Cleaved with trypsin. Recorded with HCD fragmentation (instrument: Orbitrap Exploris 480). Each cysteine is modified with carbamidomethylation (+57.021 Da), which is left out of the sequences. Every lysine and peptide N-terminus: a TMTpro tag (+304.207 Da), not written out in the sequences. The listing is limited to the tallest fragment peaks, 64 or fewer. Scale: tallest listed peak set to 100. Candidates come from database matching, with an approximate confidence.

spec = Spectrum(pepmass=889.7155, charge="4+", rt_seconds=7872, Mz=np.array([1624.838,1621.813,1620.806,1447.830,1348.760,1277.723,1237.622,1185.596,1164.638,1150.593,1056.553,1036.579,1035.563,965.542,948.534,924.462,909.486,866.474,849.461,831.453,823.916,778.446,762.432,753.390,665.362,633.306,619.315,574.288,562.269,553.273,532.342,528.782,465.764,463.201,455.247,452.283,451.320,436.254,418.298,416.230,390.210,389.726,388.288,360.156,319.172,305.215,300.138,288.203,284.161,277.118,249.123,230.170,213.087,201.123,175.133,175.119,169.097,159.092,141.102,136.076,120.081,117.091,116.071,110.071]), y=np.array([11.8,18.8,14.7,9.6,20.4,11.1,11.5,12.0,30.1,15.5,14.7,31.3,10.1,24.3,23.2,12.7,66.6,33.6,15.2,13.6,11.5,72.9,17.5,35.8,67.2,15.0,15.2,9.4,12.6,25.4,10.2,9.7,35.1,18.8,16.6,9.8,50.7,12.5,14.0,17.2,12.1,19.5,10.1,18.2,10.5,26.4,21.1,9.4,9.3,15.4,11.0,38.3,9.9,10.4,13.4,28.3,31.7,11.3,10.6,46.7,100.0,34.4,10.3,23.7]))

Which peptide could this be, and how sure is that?
MTQIMFETFNVPAMYVAIQAVLSLYASGR (0.99)

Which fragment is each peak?
imm. F = 120.081; imm. Y = 136.076; internal-PA-CO = 141.102; internal-PA = 169.097; y1 = 175.119; internal-LS = 201.123; internal-TF = 249.123; internal-FE = 277.118; internal-PAM = 300.138; whole tag = 305.215; y3 = 319.172; y4 = 390.210; b1 = 436.254; internal-PAMY = 463.201; y5 = 553.273; internal-PAMYV = 562.269; internal-PAMYVA = 633.306; b3 = 665.362; y7 = 753.390; b4 = 778.446; y8 = 866.474; b5 = 909.486; y9 = 965.542; y10 = 1036.579; b6 = 1056.553; y11 = 1164.638; b7 = 1185.596; y12 = 1277.723; y13 = 1348.760; y14 = 1447.830

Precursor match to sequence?
The calculated m/z is 889.7148, so the error is +0.8 ppm.